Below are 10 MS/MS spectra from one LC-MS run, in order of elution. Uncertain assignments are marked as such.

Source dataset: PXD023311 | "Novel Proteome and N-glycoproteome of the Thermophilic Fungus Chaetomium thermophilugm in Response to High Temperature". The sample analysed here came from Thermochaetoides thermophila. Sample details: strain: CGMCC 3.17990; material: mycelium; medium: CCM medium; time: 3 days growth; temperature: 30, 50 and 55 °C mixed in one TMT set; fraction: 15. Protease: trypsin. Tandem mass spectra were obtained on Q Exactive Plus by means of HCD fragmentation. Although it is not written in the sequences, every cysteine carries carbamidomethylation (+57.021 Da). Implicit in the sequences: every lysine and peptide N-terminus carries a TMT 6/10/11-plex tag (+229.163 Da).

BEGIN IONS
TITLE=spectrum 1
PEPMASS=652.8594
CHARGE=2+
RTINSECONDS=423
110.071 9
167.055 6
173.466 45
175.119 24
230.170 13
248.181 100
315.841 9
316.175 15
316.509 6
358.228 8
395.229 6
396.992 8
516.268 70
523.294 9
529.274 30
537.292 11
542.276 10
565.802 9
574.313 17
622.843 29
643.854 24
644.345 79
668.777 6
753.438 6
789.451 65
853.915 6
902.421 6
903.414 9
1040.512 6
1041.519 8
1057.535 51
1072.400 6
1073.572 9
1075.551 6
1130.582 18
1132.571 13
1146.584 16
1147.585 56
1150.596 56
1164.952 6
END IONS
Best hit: not identified

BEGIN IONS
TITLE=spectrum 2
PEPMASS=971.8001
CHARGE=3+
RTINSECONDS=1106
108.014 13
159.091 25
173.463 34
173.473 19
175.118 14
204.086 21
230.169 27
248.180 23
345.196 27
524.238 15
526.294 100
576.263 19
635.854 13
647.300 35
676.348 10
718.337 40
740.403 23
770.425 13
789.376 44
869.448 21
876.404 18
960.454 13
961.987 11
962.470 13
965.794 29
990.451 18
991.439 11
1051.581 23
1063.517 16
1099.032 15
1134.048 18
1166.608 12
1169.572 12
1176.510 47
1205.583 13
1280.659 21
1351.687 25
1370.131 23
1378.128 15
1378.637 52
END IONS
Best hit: unknown

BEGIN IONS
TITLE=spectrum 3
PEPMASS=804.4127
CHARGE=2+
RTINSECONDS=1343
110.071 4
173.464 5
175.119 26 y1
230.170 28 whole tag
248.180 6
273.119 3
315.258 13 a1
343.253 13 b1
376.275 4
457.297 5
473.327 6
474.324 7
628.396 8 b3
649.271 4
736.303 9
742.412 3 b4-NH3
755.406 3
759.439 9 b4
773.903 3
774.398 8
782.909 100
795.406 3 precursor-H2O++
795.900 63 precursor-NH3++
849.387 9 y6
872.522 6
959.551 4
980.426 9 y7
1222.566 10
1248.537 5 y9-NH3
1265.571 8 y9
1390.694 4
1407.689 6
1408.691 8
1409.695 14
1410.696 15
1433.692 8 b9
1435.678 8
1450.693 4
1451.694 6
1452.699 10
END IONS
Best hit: LREMEREMER 0.55 or something unlisted 0.45

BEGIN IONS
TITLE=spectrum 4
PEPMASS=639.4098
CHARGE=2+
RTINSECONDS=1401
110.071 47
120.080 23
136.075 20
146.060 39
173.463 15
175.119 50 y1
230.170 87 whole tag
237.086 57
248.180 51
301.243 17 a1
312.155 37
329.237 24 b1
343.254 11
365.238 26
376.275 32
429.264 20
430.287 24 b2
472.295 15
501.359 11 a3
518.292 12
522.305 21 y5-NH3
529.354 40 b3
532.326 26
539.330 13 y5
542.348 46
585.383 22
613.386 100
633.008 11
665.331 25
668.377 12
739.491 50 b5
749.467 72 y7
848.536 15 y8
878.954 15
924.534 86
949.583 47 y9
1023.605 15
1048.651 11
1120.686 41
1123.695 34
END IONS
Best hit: VTVPLPPAVR 0.90
Error: -1.5 ppm
Protein match: Complex subunit mu-like protein (CTHT_0045100, G0S9A2)

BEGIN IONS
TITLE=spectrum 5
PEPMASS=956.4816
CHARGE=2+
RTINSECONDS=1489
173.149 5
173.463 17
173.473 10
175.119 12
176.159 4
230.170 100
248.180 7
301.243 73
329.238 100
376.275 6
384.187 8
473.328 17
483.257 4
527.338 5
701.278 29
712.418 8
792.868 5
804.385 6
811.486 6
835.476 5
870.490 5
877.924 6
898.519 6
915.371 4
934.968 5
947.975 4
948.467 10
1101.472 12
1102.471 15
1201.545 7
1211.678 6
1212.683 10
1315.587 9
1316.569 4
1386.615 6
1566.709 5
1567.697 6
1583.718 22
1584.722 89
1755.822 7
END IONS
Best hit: no confident match

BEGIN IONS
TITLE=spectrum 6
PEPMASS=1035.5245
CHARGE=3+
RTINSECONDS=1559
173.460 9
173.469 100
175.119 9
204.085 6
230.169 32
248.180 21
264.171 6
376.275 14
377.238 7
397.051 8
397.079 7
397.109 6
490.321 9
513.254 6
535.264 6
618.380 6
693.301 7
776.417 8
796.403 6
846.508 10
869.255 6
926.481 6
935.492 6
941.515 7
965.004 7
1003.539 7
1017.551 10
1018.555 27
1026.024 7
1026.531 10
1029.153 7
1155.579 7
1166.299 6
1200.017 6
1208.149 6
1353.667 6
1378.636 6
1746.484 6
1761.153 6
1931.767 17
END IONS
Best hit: unknown

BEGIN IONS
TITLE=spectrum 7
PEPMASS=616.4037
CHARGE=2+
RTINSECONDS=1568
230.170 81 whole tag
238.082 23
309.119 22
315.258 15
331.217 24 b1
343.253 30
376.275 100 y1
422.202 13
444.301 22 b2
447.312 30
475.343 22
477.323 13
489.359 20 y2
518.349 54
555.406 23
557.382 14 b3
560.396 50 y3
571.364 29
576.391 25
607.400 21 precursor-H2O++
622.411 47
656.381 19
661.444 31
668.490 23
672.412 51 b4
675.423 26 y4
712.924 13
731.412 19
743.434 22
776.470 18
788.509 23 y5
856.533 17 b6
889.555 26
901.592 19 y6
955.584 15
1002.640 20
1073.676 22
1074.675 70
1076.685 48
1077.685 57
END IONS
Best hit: TIIDALK 0.90
Error: -2.0 ppm

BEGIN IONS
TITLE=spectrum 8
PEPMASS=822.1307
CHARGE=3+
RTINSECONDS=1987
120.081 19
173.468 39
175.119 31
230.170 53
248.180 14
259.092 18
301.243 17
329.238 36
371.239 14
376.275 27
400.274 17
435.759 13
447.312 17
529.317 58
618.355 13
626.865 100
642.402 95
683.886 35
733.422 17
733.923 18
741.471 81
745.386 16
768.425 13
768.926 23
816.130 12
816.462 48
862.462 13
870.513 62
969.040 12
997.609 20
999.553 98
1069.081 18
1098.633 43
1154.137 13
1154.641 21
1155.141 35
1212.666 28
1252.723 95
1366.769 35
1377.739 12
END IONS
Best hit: not identified

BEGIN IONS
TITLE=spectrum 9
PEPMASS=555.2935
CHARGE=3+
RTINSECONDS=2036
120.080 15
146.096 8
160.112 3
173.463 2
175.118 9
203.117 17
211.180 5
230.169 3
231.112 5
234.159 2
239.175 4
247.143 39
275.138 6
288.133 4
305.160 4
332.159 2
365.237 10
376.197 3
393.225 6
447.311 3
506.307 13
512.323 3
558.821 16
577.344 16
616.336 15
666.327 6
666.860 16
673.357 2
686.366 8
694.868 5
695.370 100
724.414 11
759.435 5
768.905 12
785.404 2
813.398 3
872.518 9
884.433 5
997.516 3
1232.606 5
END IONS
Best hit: no reliable match

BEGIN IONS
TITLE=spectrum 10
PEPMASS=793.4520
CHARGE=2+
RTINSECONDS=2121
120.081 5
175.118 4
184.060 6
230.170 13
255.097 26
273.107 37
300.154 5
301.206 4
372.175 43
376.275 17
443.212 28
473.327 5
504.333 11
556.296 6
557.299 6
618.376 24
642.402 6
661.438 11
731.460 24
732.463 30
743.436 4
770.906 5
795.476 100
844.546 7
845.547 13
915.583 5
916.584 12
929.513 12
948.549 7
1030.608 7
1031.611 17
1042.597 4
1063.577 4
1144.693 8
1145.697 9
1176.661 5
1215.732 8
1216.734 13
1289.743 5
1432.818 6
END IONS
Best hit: unidentified